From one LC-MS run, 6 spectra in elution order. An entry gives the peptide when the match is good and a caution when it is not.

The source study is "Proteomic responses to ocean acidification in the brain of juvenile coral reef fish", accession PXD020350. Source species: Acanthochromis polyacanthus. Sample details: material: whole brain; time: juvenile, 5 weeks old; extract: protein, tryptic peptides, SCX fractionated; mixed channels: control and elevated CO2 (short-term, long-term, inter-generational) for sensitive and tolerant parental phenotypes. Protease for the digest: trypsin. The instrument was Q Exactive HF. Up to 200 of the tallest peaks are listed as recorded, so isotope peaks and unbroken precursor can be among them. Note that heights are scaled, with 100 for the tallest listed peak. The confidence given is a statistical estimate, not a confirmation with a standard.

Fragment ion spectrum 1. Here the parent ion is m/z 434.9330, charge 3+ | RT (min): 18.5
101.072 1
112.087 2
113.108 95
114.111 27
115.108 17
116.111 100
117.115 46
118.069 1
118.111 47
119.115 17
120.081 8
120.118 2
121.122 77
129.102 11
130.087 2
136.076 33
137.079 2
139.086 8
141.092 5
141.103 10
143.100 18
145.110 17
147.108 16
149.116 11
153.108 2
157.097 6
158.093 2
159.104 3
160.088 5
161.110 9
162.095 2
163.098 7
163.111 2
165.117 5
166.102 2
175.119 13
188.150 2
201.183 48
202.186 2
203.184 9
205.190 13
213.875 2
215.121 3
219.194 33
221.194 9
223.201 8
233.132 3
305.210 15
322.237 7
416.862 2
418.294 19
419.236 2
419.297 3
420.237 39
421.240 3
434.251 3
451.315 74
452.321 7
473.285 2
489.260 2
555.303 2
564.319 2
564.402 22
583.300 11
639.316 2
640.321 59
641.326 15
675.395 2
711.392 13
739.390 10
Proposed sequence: no confident match

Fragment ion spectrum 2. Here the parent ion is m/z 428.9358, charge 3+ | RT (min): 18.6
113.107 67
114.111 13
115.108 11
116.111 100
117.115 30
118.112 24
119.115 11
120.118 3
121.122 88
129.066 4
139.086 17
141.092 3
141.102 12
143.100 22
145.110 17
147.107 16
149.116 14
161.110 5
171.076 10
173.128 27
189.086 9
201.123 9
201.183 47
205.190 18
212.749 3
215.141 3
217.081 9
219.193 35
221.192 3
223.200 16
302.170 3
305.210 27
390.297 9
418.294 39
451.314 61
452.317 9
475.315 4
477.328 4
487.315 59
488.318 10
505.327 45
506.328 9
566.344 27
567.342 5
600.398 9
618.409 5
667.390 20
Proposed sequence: not identified

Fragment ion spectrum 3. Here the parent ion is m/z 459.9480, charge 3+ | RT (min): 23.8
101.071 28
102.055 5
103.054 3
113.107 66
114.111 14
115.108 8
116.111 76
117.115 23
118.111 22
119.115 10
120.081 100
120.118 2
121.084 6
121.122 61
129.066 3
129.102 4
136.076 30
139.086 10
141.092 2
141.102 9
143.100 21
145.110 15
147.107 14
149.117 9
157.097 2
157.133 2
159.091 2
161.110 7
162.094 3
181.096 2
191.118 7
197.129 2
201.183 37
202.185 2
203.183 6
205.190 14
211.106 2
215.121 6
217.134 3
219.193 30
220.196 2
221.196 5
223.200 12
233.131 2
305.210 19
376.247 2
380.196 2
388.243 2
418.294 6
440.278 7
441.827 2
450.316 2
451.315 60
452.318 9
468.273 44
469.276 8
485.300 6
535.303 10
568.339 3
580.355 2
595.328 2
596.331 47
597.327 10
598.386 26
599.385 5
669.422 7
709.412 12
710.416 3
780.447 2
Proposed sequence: not identified

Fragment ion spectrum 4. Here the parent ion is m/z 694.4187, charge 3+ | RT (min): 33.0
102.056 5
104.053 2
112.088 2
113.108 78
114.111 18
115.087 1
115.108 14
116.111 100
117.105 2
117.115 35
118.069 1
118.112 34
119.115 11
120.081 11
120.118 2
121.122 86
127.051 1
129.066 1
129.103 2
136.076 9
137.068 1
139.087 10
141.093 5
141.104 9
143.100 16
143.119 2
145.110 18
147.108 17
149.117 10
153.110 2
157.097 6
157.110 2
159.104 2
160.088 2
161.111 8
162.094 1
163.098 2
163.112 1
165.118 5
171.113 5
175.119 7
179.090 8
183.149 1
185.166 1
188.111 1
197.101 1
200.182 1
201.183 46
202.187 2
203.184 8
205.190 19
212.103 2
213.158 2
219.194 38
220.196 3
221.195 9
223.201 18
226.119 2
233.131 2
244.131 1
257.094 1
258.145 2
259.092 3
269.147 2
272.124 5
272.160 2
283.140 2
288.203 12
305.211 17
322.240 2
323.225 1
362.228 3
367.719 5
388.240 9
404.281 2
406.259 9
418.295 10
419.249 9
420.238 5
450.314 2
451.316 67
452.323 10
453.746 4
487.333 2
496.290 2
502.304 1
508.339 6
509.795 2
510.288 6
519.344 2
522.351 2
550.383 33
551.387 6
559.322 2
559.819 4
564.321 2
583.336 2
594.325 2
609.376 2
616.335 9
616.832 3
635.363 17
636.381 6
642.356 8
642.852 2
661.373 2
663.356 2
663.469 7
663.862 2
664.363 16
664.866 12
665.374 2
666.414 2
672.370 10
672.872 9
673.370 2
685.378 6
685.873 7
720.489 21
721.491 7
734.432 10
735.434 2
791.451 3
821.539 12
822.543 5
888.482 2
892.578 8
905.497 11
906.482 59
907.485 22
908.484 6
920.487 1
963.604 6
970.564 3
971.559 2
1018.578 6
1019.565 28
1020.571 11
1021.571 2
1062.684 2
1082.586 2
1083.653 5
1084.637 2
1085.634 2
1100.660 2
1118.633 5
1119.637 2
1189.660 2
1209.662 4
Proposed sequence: not identified
A peptide near this m/z would explain some peaks: [+304.2054]-TTGAVGNIVAATGLVK[+304.2054] (3+, m/z 694.09): y1 451.316, y2 550.383, b4 635.363, y3 663.469, y4 720.489, b5 734.432, b6 791.451, y5 821.539, y6 892.578, b7 905.497, b8 1018.578, y8 1062.684

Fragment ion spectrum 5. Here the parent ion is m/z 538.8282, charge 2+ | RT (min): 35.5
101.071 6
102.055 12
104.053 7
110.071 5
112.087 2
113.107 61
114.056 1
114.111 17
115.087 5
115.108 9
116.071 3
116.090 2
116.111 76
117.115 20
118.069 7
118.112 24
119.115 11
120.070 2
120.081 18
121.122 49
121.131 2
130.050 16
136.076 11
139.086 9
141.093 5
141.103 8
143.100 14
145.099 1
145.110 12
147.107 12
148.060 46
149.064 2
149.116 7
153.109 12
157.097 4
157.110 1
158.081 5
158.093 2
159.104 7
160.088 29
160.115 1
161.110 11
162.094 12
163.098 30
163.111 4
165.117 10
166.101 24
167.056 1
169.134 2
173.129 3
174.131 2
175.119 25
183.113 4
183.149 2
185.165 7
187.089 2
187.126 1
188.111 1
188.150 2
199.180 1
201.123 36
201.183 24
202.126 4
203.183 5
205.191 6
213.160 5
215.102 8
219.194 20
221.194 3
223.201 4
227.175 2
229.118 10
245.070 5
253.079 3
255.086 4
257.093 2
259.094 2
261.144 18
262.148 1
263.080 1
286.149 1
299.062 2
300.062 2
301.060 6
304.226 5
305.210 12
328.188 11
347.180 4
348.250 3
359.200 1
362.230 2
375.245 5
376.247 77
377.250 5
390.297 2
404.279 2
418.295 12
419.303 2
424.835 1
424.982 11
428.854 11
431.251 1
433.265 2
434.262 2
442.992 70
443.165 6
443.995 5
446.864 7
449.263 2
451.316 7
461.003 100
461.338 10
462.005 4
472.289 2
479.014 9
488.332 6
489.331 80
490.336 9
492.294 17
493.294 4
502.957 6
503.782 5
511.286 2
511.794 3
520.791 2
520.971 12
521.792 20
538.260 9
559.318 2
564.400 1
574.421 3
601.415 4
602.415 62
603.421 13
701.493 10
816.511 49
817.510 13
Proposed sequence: not identified

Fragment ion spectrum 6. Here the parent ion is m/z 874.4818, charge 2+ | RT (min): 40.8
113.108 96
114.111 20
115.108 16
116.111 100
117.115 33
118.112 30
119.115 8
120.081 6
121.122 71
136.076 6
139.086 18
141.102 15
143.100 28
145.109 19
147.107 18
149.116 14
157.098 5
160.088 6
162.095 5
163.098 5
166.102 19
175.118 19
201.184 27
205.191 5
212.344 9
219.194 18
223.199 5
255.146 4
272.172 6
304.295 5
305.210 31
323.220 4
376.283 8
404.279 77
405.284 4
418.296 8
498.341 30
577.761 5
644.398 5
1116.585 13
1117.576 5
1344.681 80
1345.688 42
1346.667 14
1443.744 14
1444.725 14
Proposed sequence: [+304.2054]-VPMPGAMFDLLPR (85%)
Chemical formula: C73[13C]7H130N19[15N]O19S2 | Precursor mass error: +1.3 ppm
Peak annotations:
175.118: y1 +R
272.172: y2 +P
498.341: y4 +LL
1116.585: y10
1344.681: y12 +PM
404.279: b1 +[+304.2054]-V
255.146: y2-NH3
376.283: a1
305.210: intact tag
113.108: reporter
114.111: reporter
115.108: reporter
116.111: reporter
117.115: reporter
118.112: reporter
119.115: reporter
121.122: reporter
405.284: b1 13C
1345.688: y12 13C